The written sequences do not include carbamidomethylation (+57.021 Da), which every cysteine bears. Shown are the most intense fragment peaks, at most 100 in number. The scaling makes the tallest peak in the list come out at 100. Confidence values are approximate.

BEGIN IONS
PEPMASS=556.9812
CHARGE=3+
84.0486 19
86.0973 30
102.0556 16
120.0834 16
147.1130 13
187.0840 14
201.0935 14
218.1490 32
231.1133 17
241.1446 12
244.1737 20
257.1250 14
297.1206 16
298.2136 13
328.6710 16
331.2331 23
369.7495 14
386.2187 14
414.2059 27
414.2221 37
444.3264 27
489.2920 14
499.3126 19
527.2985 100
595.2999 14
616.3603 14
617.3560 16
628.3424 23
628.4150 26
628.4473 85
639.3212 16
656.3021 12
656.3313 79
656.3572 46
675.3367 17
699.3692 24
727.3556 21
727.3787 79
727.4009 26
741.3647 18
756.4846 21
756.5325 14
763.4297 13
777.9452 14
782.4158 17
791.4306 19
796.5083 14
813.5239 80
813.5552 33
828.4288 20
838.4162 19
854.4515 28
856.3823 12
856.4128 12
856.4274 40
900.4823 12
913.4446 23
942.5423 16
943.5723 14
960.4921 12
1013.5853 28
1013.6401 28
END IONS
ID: REQLEAEGQALLLAK [secure]
Modified residues: none; Chemical formula: C72H125N21O24; Precursor error: +0.7 ppm; Explained intensity: 52%; Bonds covered: 11 of 14; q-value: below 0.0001; From protein: Rootletin (CROCC, Q5TZA2); Precursor neutral mass: 1667.922 Da; Order not fixed by the main ion series: R1-Q3, A10-L11
Labelled peaks: 147.11 = y1 | 218.15 = y2 | 331.23 = y3 | 444.33 = y4 | 628.45 = y6 | 756.48 = y7 | 813.52 = y8 | 1013.59 = y10 | 414.21 = b3 | 527.30 = b4 | 656.33 = b5 | 328.67 = b5++ | 727.38 = b6 | 856.41 = b7 | 913.44 = b8 | 796.51 = y8-NH3 | 639.32 = b5-NH3 | 838.42 = b7-H2O | 386.22 = a3 | 628.34 = a5 | 257.13 = internal-GQA | 298.21 = internal-ALL | 86.10 = immonium L/I | 102.06 = immonium E

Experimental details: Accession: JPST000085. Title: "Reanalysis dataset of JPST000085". The biological source of the sample is Homo sapiens. Cleavage enzyme: trypsin. Spectrometer: TripleTOF 5600.